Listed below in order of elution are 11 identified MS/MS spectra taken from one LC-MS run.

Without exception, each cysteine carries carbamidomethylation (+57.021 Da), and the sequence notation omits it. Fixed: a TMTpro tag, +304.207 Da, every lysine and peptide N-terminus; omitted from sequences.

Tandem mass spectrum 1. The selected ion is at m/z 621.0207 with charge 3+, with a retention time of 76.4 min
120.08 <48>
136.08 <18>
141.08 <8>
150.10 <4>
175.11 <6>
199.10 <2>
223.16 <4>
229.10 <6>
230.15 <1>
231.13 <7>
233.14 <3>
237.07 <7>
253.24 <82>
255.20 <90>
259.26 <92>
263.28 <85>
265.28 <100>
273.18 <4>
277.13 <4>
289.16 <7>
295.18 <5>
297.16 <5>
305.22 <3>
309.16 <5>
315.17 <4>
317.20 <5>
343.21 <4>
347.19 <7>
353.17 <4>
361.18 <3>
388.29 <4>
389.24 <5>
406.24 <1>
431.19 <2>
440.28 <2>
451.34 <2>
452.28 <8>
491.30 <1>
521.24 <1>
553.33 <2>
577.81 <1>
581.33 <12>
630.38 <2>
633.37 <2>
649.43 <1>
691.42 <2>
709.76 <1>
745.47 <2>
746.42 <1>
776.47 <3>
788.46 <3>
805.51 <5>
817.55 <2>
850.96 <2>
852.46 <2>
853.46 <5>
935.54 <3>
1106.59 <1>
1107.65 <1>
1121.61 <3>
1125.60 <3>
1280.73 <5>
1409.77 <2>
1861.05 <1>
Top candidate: FEPYTNPTKR
Probability correct: 0.90
Runners-up: none found
Annotated peaks: y8 1280.73, y9 1409.77, b1 452.28, b2 581.33, a2 553.33, p 1861.05, imm F 120.08, imm Y 136.08, cleaved tag 305.22

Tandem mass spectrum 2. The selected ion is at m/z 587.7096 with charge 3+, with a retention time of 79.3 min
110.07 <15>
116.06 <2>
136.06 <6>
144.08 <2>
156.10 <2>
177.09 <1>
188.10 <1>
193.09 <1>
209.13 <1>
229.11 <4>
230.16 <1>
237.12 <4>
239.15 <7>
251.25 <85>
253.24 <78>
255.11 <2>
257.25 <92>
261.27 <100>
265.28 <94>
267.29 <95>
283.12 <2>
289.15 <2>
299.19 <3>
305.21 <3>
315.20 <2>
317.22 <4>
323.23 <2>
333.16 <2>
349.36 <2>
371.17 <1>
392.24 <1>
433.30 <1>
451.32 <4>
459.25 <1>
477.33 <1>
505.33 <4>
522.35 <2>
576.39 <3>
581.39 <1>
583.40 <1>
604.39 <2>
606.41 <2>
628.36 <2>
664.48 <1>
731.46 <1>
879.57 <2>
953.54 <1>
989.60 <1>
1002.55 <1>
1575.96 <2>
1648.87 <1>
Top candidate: KIQNFAK
Probability correct: 0.90
Runners-up: none found
Annotated peaks: y1 451.32, y2 522.35, y4++ 392.24, y2-NH3 505.33, cleaved tag 305.21

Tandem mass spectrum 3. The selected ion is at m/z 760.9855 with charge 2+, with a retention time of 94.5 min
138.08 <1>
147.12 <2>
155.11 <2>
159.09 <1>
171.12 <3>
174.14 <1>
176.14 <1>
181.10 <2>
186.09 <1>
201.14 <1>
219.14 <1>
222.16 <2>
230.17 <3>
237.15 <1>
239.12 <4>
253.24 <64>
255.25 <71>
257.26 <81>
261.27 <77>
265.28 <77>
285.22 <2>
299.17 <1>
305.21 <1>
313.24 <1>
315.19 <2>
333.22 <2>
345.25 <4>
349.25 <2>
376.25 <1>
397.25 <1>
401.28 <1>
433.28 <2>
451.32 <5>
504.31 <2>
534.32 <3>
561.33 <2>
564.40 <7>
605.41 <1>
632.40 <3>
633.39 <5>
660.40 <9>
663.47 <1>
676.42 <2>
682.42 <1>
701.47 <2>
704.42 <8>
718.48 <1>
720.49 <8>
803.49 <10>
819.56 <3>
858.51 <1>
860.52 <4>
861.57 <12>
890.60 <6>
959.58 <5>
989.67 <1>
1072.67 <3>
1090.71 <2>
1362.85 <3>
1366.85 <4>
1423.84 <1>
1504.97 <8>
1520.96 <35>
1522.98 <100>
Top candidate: AQGVPTVLK
Probability correct: 0.90
Runners-up: none found
Annotated peaks: y1 451.32, y2 564.40, y3 663.47, y5 861.57, b1 376.25, b2 504.31, b3 561.33, b4 660.40, b6 858.51, a4 632.40, p 1520.96

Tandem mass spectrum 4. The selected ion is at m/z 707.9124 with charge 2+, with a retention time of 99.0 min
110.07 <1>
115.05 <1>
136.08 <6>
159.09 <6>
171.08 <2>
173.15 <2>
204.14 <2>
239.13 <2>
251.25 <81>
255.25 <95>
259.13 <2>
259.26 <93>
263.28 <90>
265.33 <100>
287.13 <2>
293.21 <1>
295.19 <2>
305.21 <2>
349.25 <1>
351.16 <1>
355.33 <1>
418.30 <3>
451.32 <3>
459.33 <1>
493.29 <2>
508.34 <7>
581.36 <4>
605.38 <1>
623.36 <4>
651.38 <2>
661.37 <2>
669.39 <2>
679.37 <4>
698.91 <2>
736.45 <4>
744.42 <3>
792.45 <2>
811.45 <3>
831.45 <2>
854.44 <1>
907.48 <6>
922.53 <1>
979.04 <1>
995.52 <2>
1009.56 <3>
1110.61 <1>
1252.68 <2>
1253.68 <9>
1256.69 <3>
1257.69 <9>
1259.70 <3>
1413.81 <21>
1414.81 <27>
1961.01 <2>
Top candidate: TSWLDGK
Probability correct: 0.90
Runners-up: none found
Annotated peaks: y1 451.32, y2 508.34, y3 623.36, y4 736.45, y5 922.53, y6 1009.56, b2 493.29, b3 679.37, b4 792.45, b5 907.48, a3 651.38, p-H2O++ 698.91, p 1414.81, imm W 159.09, cleaved tag 305.21

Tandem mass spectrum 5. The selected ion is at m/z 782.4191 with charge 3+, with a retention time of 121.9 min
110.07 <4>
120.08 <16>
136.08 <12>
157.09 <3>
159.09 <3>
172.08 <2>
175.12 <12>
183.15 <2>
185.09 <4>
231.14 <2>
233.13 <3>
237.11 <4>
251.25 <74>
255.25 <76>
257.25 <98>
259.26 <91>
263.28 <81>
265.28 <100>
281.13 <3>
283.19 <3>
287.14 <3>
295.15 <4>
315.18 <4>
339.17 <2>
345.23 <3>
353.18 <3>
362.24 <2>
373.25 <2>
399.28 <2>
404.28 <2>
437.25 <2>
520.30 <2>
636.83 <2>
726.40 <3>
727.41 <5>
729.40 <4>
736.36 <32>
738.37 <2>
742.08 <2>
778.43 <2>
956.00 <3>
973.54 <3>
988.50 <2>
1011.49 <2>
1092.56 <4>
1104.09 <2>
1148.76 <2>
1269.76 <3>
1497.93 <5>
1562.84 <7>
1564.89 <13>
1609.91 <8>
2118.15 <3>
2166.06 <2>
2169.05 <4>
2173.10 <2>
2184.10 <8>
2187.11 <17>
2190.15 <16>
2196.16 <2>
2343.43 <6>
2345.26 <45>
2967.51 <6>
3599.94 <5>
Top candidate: GYGFVSFKDPSDYVR
Probability correct: 0.90
Runners-up: none found
Annotated peaks: y3 437.25, y6 736.36, b1 362.24, b4 729.40, b9 1609.91, imm F 120.08, imm Y 136.08

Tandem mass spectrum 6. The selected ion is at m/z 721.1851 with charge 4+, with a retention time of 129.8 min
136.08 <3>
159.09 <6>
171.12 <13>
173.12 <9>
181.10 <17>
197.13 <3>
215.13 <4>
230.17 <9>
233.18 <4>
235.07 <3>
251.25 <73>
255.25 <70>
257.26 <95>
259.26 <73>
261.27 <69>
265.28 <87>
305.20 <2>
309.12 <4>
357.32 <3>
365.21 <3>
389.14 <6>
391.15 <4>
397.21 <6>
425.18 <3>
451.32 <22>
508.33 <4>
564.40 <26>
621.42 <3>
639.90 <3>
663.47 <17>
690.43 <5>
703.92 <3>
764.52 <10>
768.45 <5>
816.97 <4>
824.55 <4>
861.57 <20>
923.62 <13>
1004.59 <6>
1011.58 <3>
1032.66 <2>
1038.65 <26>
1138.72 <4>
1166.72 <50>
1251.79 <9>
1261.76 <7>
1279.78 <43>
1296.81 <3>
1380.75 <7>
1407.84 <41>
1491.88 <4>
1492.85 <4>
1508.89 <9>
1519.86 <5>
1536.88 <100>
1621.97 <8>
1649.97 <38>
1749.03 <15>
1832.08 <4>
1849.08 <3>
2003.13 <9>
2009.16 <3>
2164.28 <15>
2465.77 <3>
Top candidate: SKVDQIQEIVTGNPTVIK
Probability correct: 0.99
Runners-up: none found
Annotated peaks: y1 451.32, y2 564.40, y3 663.47, y4 764.52, y5 861.57, b2 824.55, b3 923.62, b4 1038.65, b5 1166.72, b6 1279.78, b7 1407.84, b8 1536.88, b9 1649.97, b10 1749.03, b6-H2O 1261.76, b8-NH3 1519.86, b9-NH3++ 816.97, b11-H2O 1832.08, b13-H2O 2003.13, a6 1251.79, a8 1508.89, a9 1621.97

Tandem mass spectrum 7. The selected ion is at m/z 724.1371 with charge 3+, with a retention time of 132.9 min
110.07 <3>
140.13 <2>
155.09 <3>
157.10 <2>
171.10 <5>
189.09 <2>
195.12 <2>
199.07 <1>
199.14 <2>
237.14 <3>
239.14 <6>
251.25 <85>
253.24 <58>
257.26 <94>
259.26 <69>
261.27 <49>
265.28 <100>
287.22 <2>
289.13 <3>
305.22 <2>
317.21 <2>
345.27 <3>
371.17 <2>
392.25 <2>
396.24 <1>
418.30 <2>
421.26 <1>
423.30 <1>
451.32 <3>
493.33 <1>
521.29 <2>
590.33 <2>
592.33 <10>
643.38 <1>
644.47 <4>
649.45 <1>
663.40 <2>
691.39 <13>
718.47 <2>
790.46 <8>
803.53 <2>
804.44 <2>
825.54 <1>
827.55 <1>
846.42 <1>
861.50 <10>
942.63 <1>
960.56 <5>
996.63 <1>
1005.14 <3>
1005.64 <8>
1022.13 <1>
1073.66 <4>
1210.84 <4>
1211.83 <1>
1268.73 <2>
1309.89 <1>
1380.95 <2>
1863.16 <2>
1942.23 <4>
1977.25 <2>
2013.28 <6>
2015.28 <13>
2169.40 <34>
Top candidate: SEAVVAVLLTKK
Probability correct: 0.90
Runners-up: none found
Annotated peaks: y1 451.32, y5 1210.84, y6 1309.89, y7 1380.95, b1 392.25, b2 521.29, b3 592.33, b4 691.39, b5 790.46, b6 861.50, b7 960.56, b8 1073.66, a4 663.40

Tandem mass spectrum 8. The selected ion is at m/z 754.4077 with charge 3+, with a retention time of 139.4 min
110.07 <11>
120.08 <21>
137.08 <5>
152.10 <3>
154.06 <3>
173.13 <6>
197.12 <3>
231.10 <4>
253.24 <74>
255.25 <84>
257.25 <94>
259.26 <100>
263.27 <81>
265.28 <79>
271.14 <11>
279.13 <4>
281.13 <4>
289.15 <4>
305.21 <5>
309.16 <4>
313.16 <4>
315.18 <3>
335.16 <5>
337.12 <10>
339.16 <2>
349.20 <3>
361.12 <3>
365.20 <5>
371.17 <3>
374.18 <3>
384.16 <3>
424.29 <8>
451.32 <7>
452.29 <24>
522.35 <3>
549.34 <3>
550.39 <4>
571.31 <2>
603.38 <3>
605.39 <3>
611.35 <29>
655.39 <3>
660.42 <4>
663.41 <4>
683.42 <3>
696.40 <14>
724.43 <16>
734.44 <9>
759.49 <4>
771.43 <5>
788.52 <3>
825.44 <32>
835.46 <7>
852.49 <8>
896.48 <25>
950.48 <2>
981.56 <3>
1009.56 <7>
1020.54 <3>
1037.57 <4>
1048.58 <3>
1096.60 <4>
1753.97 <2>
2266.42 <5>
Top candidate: FPFEALSQGQQLCK
Probability correct: 0.99
Runners-up: none found
Annotated peaks: y1 451.32, y2 611.35, y3 724.43, y4 852.49, y6 1037.57, b1 452.29, b2 549.34, b3 696.40, b4 825.44, b5 896.48, b6 1009.56, b7 1096.60, y4-NH3 835.46, y6-NH3 1020.54, a1 424.29, imm F 120.08, cleaved tag 305.21

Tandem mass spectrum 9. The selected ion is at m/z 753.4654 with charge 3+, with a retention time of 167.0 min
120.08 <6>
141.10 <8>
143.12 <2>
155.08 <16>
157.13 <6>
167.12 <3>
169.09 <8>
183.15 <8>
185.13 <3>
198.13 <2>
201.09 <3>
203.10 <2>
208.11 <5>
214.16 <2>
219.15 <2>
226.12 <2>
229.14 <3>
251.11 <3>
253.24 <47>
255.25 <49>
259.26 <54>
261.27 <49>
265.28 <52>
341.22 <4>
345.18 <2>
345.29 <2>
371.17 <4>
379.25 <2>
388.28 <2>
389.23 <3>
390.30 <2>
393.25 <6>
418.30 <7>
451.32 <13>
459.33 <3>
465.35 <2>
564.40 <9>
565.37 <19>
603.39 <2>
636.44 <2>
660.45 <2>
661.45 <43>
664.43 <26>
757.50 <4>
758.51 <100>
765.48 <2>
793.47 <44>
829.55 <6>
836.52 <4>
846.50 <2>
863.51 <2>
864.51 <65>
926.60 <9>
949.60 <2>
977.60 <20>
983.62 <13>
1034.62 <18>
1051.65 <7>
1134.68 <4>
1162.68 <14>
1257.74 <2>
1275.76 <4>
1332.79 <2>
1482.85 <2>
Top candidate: LFVEALGQIGPAPPLK
Probability correct: 0.99
Runners-up: none found
Annotated peaks: y1 451.32, y2 564.40, y3 661.45, y4 758.51, y5 829.55, y6 926.60, y7 983.62, b1 418.30, b2 565.37, b3 664.43, b4 793.47, b5 864.51, b6 977.60, b7 1034.62, b8 1162.68, b9 1275.76, b10 1332.79, b5-H2O 846.50, b9-H2O 1257.74, b12-H2O 1482.85, a1 390.30, a3 636.44, a4 765.48, a5 836.52, a6 949.60, a8 1134.68, int. GP 155.08, int. AL-CO 157.13, int. AL 185.13, int. GPA 226.12, imm F 120.08

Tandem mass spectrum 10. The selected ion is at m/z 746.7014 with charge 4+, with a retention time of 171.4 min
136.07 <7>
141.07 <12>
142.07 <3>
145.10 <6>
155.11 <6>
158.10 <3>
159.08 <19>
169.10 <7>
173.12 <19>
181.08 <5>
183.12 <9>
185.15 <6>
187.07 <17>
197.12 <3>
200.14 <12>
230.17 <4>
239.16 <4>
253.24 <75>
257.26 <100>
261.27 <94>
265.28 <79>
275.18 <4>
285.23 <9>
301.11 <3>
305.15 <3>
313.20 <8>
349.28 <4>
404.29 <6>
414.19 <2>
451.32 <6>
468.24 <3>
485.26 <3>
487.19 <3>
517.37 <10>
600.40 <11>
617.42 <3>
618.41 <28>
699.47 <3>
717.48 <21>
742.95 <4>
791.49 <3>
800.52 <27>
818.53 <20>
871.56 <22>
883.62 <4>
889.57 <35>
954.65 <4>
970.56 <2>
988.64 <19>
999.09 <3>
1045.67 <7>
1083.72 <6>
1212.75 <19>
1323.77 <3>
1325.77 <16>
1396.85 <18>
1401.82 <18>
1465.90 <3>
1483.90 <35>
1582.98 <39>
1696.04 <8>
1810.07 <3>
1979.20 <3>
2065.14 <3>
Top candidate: VLTVTAVGENLVSALEEAKK
Probability correct: 0.99
Runners-up: none found
Annotated peaks: y1 451.32, y2 883.62, y3 954.65, y4 1083.72, y5 1212.75, y7 1396.85, y8 1483.90, y9 1582.98, y10 1696.04, y11 1810.07, b1 404.29, b2 517.37, b3 618.41, b4 717.48, b5 818.53, b6 889.57, b7 988.64, b8 1045.67, b11 1401.82, y8-H2O 1465.90, b3-H2O 600.40, b4-H2O 699.47, b5-H2O 800.52, b6-H2O 871.56

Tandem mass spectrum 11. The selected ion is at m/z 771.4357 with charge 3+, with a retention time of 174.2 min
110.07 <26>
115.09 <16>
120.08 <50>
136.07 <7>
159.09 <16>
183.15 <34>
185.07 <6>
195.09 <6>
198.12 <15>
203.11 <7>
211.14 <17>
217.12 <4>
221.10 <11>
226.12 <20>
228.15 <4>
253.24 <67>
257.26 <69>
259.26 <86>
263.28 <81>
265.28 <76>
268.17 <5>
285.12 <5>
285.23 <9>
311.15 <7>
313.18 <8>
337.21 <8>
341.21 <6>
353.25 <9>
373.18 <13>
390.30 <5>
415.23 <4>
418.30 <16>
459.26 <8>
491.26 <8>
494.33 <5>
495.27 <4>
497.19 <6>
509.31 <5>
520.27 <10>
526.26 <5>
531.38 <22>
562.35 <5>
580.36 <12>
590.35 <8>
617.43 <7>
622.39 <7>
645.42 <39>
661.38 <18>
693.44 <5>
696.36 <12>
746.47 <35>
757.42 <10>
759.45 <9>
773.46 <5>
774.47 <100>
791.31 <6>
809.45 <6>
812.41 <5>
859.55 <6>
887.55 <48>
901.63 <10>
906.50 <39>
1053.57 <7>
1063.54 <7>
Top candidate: IINELPQFFPLGLIQHE
Probability correct: 0.99
Runners-up: none found
Annotated peaks: y2 285.12, y4 526.26, y6 696.36, y7 809.45, y8 906.50, y9 1053.57, b1 418.30, b2 531.38, b3 645.42, b4 774.47, b5 887.55, a1 390.30, a3 617.43, a4 746.47, a5 859.55, int. PQF 373.18, int. FPLG 415.23, int. PLGLI 494.33, int. PLGLIQ 622.39, imm H 110.07, imm F 120.08

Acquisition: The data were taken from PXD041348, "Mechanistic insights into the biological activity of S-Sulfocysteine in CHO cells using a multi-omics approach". Organism of origin: Cricetulus griseus. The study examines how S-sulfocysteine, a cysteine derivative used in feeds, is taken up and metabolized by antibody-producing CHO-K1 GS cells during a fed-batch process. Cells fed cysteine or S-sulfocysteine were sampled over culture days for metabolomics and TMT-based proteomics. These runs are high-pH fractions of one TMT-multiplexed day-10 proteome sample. Digestion enzyme: trypsin. Data acquired on timsTOF Pro.